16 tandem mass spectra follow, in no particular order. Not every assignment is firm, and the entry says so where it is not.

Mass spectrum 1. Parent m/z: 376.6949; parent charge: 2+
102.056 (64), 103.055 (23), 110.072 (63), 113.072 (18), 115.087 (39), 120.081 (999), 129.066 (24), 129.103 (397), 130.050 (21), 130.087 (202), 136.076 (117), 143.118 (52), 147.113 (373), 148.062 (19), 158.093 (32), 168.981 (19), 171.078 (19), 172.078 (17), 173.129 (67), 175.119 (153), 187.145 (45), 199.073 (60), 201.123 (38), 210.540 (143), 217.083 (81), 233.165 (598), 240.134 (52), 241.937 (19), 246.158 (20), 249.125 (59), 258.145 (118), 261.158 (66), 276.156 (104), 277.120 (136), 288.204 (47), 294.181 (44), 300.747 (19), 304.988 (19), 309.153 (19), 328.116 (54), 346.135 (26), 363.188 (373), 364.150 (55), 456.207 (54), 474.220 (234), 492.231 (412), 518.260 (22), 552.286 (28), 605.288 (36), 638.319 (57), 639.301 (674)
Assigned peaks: no assignments
Candidates: unknown

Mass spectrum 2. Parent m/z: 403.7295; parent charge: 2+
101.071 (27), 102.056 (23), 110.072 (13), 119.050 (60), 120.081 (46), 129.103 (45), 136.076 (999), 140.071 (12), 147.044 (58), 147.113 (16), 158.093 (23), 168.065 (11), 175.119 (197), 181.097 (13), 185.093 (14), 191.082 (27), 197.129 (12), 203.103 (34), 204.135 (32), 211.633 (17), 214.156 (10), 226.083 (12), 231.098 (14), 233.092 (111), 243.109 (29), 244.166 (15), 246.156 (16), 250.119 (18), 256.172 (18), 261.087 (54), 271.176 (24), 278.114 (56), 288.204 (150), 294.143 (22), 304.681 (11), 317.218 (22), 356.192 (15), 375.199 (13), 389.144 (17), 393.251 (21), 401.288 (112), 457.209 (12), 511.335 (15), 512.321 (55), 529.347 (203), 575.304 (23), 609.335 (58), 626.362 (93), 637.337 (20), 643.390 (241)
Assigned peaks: no assignments
Candidates: unassigned

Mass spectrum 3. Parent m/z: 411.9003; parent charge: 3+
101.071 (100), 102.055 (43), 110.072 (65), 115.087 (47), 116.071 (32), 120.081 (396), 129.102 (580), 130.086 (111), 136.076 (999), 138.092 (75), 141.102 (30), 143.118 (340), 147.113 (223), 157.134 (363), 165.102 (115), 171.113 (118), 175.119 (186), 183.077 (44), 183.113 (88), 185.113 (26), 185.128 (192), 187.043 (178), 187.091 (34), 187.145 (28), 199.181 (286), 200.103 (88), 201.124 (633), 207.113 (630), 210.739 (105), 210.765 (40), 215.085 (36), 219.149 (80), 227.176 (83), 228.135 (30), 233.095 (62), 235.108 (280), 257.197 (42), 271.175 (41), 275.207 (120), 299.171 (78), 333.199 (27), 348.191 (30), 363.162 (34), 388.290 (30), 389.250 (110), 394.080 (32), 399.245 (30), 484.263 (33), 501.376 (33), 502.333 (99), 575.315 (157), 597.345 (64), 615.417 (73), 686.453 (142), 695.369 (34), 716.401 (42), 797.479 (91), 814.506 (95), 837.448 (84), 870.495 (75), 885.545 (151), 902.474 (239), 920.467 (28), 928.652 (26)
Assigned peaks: 147.113 (y1) | 187.145 (y3++) | 502.333 (y4) | 615.417 (y5) | 129.102 (y1-H2O) | 130.086 (y1-NH3) | 101.071 (immonium Q) | 102.055 (immonium E)
Candidates: {"KTM(ox)NQLELLK": "very low, 35%"}

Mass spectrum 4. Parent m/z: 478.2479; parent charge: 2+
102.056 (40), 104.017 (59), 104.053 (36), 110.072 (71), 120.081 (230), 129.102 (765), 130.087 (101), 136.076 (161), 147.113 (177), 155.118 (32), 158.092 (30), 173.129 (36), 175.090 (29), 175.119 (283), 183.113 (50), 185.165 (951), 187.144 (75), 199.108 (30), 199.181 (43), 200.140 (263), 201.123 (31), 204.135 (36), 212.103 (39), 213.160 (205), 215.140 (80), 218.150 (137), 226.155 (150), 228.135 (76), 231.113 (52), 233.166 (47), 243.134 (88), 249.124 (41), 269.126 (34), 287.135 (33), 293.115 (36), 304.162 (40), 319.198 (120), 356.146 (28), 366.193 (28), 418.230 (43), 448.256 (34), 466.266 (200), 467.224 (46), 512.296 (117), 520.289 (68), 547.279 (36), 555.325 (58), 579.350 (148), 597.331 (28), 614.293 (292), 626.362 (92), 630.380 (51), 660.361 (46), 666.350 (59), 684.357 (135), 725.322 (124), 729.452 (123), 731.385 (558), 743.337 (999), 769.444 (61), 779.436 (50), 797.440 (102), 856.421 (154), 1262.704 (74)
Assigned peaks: 175.119 (y1) | 304.162 (y2) | 467.224 (y3) | 614.293 (y4) | 743.337 (y5) | 856.421 (y6) | 213.160 (b2) | 158.092 (y1-NH3) | 287.135 (y2-NH3) | 725.322 (y5-H2O) | 185.165 (a2) | 215.140 (int(IE-CO)) | 243.134 (int(IE)) | 293.115 (int(YE)) | 102.056 (immonium E) | 120.081 (immonium F) | 136.076 (immonium Y)
Candidates: {"VIEFYER": "high, 98%"}
Modifications: none | Cleavages seen: 6 of 6

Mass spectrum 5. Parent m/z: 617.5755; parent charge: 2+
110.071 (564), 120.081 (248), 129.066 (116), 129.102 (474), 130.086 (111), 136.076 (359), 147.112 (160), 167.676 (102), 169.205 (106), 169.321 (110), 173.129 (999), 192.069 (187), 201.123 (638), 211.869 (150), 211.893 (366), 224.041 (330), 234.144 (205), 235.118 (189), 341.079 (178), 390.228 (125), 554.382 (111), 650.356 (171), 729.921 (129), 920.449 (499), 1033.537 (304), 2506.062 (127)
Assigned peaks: no assignments
Candidates: unassigned

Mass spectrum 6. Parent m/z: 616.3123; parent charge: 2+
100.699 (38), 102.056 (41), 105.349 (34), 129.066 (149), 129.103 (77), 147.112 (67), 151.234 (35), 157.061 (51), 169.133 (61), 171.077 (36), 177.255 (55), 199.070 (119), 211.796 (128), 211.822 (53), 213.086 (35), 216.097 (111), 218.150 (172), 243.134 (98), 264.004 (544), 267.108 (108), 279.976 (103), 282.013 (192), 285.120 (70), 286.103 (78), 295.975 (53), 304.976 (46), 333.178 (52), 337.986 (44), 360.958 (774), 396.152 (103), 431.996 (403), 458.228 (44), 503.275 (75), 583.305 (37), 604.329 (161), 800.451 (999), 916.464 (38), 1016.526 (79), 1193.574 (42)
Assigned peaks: no assignments
Candidates: no peptide assigned

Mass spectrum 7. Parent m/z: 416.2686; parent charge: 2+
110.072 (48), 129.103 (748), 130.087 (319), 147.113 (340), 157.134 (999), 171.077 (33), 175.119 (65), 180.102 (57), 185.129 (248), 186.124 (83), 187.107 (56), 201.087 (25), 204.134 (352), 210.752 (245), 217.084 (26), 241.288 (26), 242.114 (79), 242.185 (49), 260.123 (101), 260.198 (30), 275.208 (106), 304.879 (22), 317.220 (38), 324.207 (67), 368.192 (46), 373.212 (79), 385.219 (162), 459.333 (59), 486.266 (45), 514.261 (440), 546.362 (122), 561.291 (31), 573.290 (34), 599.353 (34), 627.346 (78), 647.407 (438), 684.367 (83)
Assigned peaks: 147.113 (y1) | 275.208 (y2) | 459.333 (y4) | 546.362 (y5) | 647.407 (y6) | 324.207 (y6++) | 185.129 (b2) | 373.212 (b4) | 129.103 (y1-H2O) | 130.087 (y1-NH3) | 157.134 (a2) | 242.114 (int(TSA-H2O)) | 242.185 (int(LK)) | 260.123 (int(TSA))
Candidates: {"ALTSALKK": "medium, 80%"}

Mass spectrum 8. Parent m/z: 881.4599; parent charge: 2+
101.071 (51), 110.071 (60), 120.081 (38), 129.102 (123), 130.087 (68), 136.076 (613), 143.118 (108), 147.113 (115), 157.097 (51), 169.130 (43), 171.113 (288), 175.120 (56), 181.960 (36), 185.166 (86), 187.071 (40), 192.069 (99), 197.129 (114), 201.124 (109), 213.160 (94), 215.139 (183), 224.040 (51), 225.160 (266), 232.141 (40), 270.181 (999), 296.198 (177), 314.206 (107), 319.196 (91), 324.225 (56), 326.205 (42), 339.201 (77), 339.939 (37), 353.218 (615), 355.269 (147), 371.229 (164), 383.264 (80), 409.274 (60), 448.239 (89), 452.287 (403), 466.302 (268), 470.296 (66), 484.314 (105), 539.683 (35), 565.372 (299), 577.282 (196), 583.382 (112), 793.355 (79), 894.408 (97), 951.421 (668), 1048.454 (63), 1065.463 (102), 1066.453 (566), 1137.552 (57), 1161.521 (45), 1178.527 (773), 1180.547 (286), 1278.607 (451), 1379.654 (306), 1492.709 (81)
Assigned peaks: no assignments
Candidates: no confident match

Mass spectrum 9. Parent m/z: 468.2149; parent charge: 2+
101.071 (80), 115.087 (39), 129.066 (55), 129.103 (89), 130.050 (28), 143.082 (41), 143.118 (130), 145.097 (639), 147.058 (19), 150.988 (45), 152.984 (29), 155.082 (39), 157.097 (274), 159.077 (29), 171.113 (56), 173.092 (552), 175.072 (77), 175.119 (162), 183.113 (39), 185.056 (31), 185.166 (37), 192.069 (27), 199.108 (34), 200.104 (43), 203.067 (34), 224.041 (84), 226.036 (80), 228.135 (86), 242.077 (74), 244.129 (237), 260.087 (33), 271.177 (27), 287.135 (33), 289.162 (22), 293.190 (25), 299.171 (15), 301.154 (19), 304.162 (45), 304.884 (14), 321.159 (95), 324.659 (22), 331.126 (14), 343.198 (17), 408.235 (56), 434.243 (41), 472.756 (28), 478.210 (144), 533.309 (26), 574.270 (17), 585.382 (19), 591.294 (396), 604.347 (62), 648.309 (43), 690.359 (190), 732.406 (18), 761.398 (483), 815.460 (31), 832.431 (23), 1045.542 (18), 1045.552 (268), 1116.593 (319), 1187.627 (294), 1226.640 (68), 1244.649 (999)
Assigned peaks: 175.119 (y1) | 289.162 (y2) | 648.309 (y5) | 324.659 (y5++) | 159.077 (b2)
Candidates: {"TGEPFDNR": "very low, 35%"}

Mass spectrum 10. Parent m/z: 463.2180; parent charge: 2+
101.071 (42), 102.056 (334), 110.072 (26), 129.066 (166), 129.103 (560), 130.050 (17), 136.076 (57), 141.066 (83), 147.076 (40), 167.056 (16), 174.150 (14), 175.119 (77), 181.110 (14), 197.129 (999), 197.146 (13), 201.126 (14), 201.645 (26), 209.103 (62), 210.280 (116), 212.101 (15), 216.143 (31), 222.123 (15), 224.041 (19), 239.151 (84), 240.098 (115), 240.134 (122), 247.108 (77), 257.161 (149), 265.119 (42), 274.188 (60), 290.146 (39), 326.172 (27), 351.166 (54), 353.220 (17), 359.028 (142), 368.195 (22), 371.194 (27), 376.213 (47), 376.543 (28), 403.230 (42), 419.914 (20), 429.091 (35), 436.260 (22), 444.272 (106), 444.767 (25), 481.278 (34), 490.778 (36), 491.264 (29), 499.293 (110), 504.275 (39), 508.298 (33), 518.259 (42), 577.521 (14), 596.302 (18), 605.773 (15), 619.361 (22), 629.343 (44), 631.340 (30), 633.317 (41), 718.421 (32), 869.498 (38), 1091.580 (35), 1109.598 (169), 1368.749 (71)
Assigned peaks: 175.119 (y1) | 290.146 (y2) | 403.230 (y3) | 504.275 (y4) | 633.317 (y5) | 102.056 (a1) | 265.119 (a2) | 136.076 (immonium Y)
Candidates: {"EYETIDR": "fairly high, 90%"}
Modifications: none | Cleavages seen: 5 of 6

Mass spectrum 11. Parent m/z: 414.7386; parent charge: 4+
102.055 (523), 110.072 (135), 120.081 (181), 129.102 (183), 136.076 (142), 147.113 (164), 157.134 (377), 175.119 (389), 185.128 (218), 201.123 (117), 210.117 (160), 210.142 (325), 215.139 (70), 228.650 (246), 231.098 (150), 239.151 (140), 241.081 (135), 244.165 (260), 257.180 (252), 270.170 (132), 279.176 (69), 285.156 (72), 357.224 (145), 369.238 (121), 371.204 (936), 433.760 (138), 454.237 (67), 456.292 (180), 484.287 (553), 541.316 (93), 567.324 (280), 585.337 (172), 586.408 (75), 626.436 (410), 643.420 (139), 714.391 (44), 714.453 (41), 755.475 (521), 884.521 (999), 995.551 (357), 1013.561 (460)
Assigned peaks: no assignments
Candidates: no peptide assigned

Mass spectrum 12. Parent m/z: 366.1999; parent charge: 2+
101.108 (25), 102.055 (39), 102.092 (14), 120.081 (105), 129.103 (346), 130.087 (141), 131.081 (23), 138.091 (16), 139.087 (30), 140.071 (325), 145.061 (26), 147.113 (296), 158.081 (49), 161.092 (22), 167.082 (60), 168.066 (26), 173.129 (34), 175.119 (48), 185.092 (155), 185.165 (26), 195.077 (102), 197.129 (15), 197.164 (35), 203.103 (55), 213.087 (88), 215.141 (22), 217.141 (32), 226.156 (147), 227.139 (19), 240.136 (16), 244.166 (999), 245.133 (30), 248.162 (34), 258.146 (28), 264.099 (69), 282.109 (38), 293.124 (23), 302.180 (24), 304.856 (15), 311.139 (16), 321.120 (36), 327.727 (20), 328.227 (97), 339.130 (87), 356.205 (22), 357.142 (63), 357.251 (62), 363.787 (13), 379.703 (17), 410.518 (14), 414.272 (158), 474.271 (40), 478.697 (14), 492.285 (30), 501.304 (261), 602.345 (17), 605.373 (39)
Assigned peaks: 147.113 (y1) | 244.166 (y2) | 357.251 (y3) | 414.272 (y4) | 501.304 (y5) | 129.103 (y1-H2O) | 130.087 (y1-NH3) | 226.156 (y2-H2O) | 227.139 (y2-NH3) | 213.087 (b2-H2O) | 357.142 (b4-H2O) | 102.055 (a1) | 203.103 (a2) | 145.061 (int(SG)) | 240.136 (int(SGL-H2O)) | 258.146 (int(SGL)) | 101.108 (immonium K)
Candidates: {"ETSGLPK": "high, 99%"}
Modifications: none | Cleavages seen: 5 of 6

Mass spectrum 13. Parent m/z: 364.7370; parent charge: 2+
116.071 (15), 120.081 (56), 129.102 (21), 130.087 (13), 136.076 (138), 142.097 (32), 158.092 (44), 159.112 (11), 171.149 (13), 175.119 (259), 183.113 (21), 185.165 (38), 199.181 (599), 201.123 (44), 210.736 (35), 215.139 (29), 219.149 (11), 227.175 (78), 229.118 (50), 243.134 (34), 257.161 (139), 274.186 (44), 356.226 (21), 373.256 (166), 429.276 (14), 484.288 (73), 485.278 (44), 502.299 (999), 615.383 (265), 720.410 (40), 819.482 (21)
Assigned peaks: 502.299 (y5) | 615.383 (y6) | 227.175 (b2) | 129.102 (y1-H2O) | 130.087 (y1-NH3) | 485.278 (y5-NH3) | 199.181 (a2) | 356.226 (p-NH3++)
Candidates: {"IILGQGK": "very low, 30%"}

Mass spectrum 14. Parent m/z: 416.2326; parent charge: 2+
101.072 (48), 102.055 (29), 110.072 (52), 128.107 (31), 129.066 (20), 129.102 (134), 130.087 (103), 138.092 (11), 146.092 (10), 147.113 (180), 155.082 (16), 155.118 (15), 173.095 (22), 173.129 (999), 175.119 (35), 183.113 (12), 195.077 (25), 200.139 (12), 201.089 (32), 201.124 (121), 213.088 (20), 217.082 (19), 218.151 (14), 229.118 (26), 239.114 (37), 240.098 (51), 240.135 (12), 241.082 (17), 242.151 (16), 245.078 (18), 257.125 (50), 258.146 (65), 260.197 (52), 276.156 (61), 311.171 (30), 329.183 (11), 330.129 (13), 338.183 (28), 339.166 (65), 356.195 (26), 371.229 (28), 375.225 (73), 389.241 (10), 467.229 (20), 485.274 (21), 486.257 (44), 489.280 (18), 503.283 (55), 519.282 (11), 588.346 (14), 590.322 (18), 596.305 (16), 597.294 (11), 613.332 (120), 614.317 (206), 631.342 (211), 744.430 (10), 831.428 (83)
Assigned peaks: 147.113 (y1) | 276.156 (y2) | 375.225 (y3) | 503.283 (y4) | 631.342 (y5) | 744.430 (y6) | 201.124 (b2) | 329.183 (b3) | 129.102 (y1-H2O) | 130.087 (y1-NH3) | 258.146 (y2-H2O) | 485.274 (y4-H2O) | 486.257 (y4-NH3) | 613.332 (y5-H2O) | 614.317 (y5-NH3) | 183.113 (b2-H2O) | 311.171 (b3-H2O) | 173.129 (a2) | 229.118 (int(VE)) | 242.151 (int(LQ)) | 257.125 (int(QQ)) | 356.195 (int(QQV)) | 101.072 (immonium Q) | 102.055 (immonium E)
Candidates: {"SLQQVEK": "fairly high, 95%"}
Modifications: none | Cleavages seen: 6 of 6

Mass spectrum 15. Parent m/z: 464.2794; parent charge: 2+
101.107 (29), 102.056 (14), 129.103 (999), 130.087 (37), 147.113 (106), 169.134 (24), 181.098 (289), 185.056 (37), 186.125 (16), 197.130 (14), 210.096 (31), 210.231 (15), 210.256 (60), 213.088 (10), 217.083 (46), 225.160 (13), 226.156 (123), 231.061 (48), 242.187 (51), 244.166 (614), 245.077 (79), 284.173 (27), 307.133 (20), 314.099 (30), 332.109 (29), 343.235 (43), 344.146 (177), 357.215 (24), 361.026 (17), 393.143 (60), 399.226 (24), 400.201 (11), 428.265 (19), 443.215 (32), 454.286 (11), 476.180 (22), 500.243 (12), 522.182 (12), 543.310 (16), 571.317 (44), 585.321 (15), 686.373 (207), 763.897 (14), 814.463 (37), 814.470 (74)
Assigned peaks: 147.113 (y1) | 244.166 (y2) | 343.235 (y3) | 686.373 (y6) | 814.470 (y7) | 242.187 (b2) | 357.215 (b3) | 585.321 (b5) | 129.103 (y1-H2O) | 130.087 (y1-NH3) | 226.156 (y2-H2O) | 399.226 (y7-NH3++) | 225.160 (b2-NH3) | 344.146 (int(DEV)) | 443.215 (int(DEVV)) | 101.107 (immonium K) | 102.056 (immonium E)
Candidates: {"LKDEVVPK": "fairly high, 95%"}
Modifications: none | Cleavages seen: 6 of 7

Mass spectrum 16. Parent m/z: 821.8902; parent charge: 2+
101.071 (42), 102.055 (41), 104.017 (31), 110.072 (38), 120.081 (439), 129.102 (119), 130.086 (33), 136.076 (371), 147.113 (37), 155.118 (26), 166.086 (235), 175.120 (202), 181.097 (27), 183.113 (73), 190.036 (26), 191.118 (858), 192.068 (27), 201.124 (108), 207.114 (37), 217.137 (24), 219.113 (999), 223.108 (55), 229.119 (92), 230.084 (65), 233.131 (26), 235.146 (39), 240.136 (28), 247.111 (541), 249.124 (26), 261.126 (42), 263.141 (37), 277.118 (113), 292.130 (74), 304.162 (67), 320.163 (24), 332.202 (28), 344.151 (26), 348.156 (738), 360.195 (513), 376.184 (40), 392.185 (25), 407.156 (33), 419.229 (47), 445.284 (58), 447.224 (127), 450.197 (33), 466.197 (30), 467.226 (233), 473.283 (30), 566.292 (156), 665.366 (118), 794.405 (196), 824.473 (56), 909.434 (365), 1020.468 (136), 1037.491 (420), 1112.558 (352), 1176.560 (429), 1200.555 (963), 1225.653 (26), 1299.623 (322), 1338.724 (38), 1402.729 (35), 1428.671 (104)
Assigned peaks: no assignments
Candidates: unknown

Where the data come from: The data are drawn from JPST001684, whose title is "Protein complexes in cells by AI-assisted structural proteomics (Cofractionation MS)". Sample organism: Bacillus subtilis subsp. subtilis str. 168. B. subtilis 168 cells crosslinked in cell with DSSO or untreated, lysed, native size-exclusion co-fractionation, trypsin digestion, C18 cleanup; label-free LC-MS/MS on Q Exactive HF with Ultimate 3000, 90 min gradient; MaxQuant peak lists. The protein sample was treated with trypsin for digestion.